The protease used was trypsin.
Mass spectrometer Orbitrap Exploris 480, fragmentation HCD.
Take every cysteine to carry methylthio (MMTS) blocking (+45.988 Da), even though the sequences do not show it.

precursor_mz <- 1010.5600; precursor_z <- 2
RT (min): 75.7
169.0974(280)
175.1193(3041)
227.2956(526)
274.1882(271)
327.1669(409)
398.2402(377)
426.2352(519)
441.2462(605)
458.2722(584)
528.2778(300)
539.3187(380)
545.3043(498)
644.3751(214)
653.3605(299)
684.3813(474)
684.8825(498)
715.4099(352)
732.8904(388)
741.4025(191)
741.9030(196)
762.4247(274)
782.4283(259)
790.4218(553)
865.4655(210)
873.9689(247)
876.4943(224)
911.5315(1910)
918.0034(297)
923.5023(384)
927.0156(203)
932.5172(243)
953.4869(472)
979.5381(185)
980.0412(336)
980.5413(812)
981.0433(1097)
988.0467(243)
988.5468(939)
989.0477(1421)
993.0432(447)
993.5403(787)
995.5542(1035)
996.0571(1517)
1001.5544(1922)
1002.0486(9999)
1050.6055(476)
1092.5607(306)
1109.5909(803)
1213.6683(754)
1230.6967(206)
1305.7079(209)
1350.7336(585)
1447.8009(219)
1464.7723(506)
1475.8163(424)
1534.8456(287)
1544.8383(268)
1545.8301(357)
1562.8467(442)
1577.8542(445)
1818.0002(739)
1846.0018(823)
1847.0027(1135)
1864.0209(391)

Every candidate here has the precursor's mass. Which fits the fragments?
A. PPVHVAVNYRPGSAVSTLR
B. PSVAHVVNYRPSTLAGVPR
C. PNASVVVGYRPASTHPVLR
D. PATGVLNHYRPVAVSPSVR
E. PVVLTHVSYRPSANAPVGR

The answer is PATGVLNHYRPVAVSPSVR, option D.

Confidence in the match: confident
Peaks accounted for:
ion	m/z
p-NH3 2+	1002.0486
y1	175.1193
p-H2O 2+	1001.5544
y9	911.5315
b18 iso1	1847.0027
b18	1846.0018
b10	1109.5909
y11-NH3	1213.6683
a18	1818.0002
y4-NH3	441.2462
y12-NH3	1350.7336
y4	458.2722
b8	790.4218
b5	426.2352
y13-NH3	1464.7723
y5	545.3043
y12 2+ iso1	684.8825
y10-NH3	1050.6055
y12 2+	684.3813
b9	953.4869
y14-NH3	1577.8542
b15	1562.8467
b14	1475.8163
b4	327.1669
y13-NH3 2+	732.8904
b18 2+	923.5023
b6	539.3187
a5	398.2402
b15-NH3	1545.8301
y7	715.4099
b10-NH3	1092.5607
y5-NH3	528.2778
b7	653.3605
y17-NH3 2+	918.0034
a15	1534.8456
b2	169.0974
a8	762.4247
y2	274.1882
b15-H2O	1544.8383
b17 2+	873.9689
y6	644.3751
b12	1305.7079
y11	1230.6967
y13 2+ iso1	741.9030
y13 2+	741.4025